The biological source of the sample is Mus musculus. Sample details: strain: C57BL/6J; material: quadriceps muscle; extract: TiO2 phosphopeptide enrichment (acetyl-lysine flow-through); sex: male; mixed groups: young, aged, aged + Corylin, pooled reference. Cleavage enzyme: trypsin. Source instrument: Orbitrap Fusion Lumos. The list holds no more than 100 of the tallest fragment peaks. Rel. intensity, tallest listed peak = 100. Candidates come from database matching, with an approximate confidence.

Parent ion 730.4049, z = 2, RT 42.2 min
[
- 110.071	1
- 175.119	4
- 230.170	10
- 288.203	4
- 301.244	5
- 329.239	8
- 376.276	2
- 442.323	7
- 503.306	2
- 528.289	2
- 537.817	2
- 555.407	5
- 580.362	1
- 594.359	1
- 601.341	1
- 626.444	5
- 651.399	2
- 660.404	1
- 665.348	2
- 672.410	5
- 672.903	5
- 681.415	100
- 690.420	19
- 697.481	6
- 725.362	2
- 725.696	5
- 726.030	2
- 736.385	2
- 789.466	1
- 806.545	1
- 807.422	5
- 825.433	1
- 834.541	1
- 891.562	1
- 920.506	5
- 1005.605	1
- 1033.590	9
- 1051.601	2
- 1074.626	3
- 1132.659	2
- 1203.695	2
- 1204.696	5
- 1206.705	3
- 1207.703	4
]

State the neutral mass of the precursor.
By the relation M = (m/z − 1.00728) × 2, M is 1458.795 Da.

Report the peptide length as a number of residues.
It has 11 residues.

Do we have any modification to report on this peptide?
Yes. The peptide carries the following: a TMT 6/10/11-plex tag on the N-terminus and phosphorylation on S9.

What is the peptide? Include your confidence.
#1 [TMT6plex]-VLIAAHGNS[Phospho]LR (0.99)

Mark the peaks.
immonium H = 110.071; y1 = 175.119; cleaved tag = 230.170; y2 = 288.203; a1 = 301.244; b1 = 329.239; b2 = 442.323; b8++ = 503.306; y5-H3PO4 = 528.289; b9-H3PO4++ = 537.817; b3 = 555.407; b10-H3PO4++ = 594.359; b4 = 626.444; y6-H3PO4 = 665.348; parent-H3PO4++ = 681.415; b5 = 697.481; y7-H3PO4 = 736.385; a6 = 806.545; y8-H3PO4 = 807.422; b6 = 834.541; b7 = 891.562; y9-H3PO4 = 920.506; b8 = 1005.605; y10-H3PO4 = 1033.590; b9-H3PO4 = 1074.626